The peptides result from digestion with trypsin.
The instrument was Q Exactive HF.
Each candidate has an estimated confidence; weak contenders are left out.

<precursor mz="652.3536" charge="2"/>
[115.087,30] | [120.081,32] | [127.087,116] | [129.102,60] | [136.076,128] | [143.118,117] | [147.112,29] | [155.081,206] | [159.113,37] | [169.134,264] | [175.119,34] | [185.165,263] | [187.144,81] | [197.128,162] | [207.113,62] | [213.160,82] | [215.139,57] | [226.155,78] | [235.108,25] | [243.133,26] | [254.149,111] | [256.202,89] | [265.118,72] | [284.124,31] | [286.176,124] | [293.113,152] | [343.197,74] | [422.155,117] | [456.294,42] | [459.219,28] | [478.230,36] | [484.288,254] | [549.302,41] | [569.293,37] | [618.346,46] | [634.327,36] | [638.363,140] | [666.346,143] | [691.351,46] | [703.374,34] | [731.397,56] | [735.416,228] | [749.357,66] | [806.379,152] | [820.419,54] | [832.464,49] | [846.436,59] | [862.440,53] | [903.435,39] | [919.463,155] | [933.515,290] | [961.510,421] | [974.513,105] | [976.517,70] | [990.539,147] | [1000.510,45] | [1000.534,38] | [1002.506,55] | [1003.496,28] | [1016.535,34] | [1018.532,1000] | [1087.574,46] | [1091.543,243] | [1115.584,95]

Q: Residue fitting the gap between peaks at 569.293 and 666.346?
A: The separation is 97.053, consistent with proline (P) at residue mass 97.053.

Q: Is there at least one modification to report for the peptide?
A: Modifications to report: none.

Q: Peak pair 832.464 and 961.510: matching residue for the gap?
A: Observed 129.046, residue mass 129.043, matched to glutamate (E).

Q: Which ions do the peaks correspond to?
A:
y3: 286.176
y4: 343.197
y6: 569.293
y7: 666.346
y9: 820.419
y10: 976.517
y11: 1091.543
b2: 213.160
b4: 484.288
b6: 638.363
b7: 735.416
b8: 832.464
b9: 961.510
b10: 1018.532
b11: 1115.584
a2: 185.165
a4: 456.294
a9: 933.515
a10: 990.539
int(PG-CO): 127.087
int(PG): 155.081
int(PV-CO): 169.134
int(PV): 197.128
int(GPV): 254.149
int(PEG): 284.124
int(PGPPE): 478.230

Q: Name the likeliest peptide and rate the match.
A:
1. VLDRPGPPEGPVA, probability 0.99

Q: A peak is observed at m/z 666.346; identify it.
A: m/z: 666.346 | Ion: y7 | Description: the last 7 residues (PPEGPVA), charge 1+

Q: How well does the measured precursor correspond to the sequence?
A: Calculation gives m/z 652.3539, hence an error of -0.4 ppm.

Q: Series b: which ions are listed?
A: b2, b4, b6, b7, b8, b9, b10 and b11.

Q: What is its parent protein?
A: Titin (Ttn, A2ASS6), residues 24422 to 24434.